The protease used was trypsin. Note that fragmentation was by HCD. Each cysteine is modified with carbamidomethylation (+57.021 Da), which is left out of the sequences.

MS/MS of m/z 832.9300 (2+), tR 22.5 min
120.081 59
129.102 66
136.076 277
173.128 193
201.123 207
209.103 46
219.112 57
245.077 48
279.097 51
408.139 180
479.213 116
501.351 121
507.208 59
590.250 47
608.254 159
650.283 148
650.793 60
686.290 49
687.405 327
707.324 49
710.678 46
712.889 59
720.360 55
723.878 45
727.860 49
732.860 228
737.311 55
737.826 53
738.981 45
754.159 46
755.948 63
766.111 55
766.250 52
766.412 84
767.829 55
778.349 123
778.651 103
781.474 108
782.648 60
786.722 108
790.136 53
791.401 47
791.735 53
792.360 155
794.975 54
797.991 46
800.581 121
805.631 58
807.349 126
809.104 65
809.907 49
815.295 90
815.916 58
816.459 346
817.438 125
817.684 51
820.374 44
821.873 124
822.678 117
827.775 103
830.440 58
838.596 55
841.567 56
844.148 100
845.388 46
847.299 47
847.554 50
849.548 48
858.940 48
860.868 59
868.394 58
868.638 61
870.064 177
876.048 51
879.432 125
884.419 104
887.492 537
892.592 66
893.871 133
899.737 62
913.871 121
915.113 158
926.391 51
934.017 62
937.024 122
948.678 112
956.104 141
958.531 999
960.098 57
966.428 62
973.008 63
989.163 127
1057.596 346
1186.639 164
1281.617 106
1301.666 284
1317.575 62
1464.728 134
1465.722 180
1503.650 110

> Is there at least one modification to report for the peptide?
Yes. To be listed: deamidation on Q9.

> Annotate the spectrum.
501.351 = y4+; 687.405 = y6+; 816.459 = y7+; 887.492 = y8+; 958.531 = y9+; 1057.596 = y10+; 1186.639 = y11+; 1301.666 = y12+; 1464.728 = y13+; 732.860 = y13++; 201.123 = b2+; 479.213 = b4+; 608.254 = b5+; 707.324 = b6+; 778.349 = b7+; 129.102 = y1-H2O+; 590.250 = b5-H2O+; 173.128 = a2+; 245.077 = internal-DE; 279.097 = internal-YD; 408.139 = internal-YDE; 507.208 = internal-YDEV; 136.076 = immonium Y; 1465.722 = y13+ isotope

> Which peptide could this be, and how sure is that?
SLYDEVAAQ[Deamidated]GEVVRK (0.99)

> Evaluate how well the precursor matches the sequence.
m/z (calc) = 832.9281; error = +2.2 ppm.

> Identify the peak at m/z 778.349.
The ion b7+ gives the peak at m/z 778.349; it corresponds to the first 7 residues (SLYDEVA), charge 1+.